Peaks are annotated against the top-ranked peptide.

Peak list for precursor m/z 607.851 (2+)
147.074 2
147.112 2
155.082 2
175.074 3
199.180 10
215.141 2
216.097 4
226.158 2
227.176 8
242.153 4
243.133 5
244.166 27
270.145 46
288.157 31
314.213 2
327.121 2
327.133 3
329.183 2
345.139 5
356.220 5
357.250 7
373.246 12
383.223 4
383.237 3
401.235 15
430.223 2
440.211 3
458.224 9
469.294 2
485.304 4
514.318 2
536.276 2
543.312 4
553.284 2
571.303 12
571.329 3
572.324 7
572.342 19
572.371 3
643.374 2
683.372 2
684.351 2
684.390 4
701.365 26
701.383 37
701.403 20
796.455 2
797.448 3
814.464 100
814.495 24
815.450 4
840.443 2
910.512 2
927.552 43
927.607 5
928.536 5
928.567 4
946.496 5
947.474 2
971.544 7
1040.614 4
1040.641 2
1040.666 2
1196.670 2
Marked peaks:
y1 +K: 147.112
y2 +P: 244.166
y3 +L: 357.250
y4 +Q: 485.304
y5 +S: 572.342
y6 +E: 701.383
y7 +L: 814.464
y8 +I: 927.552
y9 +L: 1040.641
b2 +SS: 175.074
b3 +L: 288.157
b4 +I: 401.235
b5 +L: 514.318
b6 +E: 643.374
b9 +SQL: 971.544
y2-18: 226.158
y6-18: 683.372
y6-17: 684.351
y7-18: 796.455
y7-17: 797.448
y8-17: 910.512
b3-18: 270.145
b4-18: 383.223
b8-18: 840.443
a2: 147.074
a4: 373.246
internal-LI-28: 199.180
internal-LE-28: 215.141
internal-SQ: 216.097
internal-LI: 227.176
internal-LE: 243.133
internal-ESQ-18: 327.133
internal-SQL: 329.183
internal-ESQ: 345.139
internal-ILE: 356.220
internal-LESQ: 458.224
Best match: SSLILESQLPK, very strong
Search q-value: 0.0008
Precursor neutral mass: 1213.687 Da
Stretches of unproven order: none

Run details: The sample: organism: Vespa mandarinia; material: venom sac (female wasp); extract: acetone-precipitated protein, SDS-PAGE in-gel tryptic digest. Protease used: trypsin. The mass spectrometer was TripleTOF 5600+.